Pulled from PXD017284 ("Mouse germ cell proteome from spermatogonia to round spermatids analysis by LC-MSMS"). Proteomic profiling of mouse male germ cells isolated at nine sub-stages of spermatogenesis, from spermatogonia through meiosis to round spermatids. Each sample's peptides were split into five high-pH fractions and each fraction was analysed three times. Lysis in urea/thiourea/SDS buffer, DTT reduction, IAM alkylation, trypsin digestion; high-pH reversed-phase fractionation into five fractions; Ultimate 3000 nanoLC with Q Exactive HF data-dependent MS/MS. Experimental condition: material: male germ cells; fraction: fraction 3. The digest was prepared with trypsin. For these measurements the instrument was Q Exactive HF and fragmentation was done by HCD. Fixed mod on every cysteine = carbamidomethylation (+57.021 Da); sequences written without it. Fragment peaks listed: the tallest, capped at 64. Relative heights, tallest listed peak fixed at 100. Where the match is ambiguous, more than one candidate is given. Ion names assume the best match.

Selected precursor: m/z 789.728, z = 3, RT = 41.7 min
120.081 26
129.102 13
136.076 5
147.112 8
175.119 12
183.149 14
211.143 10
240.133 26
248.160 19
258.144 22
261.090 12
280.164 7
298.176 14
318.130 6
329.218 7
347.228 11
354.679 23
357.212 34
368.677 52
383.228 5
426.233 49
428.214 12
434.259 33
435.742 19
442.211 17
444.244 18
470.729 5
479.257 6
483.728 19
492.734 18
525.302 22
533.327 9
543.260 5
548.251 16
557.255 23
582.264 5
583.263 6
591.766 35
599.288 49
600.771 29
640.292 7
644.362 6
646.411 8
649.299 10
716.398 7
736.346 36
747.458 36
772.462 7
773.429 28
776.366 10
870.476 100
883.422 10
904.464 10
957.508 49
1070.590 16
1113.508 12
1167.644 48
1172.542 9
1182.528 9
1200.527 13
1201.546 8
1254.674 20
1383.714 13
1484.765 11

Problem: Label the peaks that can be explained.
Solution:
y1+	175.119
y6+	716.398
y7+	773.429
y8+	870.476
y8++	435.742
y9+	957.508
y9++	479.257
y10+	1070.590
y11+	1167.644
y12+	1254.674
y13+	1383.714
y14+	1484.765
b6+	599.288
b7+	736.346
b7++	368.677
b8+	883.422
b8++	442.211
b9++	492.734
b10+	1113.508
b10++	557.255
b11+	1200.527
b11++	600.771
b12++	649.299
b6-NH3+	582.264
b9-H2O++	483.728
b10-H2O++	548.251
b11-H2O+	1182.528
b11-H2O++	591.766
b12-H2O++	640.292
a11+	1172.542
int. PL-CO	183.149
int. PL	211.143
int. SPL-H2O	280.164
int. SPL	298.176
int. TES	318.130
immonium F	120.081

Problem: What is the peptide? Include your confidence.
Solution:
#1 RGAQADHFTESPLSPGSQVQVR: 99%